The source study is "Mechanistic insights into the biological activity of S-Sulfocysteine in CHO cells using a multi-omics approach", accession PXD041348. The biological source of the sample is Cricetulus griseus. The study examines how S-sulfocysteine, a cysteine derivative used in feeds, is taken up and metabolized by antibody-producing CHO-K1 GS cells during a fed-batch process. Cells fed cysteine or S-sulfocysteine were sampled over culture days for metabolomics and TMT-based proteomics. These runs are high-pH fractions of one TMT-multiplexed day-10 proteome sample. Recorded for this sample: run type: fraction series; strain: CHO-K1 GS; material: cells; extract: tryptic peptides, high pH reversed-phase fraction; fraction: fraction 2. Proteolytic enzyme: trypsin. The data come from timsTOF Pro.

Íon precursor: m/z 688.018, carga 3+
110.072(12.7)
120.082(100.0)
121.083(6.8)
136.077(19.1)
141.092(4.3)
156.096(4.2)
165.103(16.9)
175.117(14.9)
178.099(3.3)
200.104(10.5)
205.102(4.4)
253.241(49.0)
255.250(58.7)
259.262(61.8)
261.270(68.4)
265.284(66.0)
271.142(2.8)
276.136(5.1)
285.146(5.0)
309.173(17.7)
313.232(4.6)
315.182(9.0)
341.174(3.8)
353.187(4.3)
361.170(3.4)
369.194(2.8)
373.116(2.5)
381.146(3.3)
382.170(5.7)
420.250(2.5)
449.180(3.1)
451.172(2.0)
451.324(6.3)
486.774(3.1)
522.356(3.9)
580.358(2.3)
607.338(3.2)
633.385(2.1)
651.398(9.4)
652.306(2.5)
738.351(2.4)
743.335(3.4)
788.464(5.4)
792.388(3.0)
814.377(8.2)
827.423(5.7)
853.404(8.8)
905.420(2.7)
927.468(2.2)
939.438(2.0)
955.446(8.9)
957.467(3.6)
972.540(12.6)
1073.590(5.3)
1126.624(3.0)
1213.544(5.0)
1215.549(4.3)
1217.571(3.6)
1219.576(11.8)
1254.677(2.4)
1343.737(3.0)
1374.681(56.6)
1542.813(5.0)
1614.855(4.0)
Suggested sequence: (ac)-MFQAAGAAQATPSHEAK(tmtpro), 99%
Mods: acetylation on the N-terminus and a TMTpro tag on K17
Molecular formula: C83[13C]7H141N23[15N]2O28S
Calculated mass: 2061.0274 Da
Organism: Cricetulus griseus
Stretches of unproven order: M1-Q3, A5-A10, P12-S13
Fragment matches: {"120.082": "Imm-F", "110.072": "Imm-H", "972.540": "y6", "200.104": "internal AAG", "651.398": "y3", "451.324": "y1", "788.464": "y4", "1073.590": "y7", "1542.813": "y13", "522.356": "y2", "449.180": "b3", "486.774": "y6²⁺", "1126.624": "y8-H2O", "271.142": "internal QAA", "1254.677": "y9-H2O", "633.385": "y3-H2O"}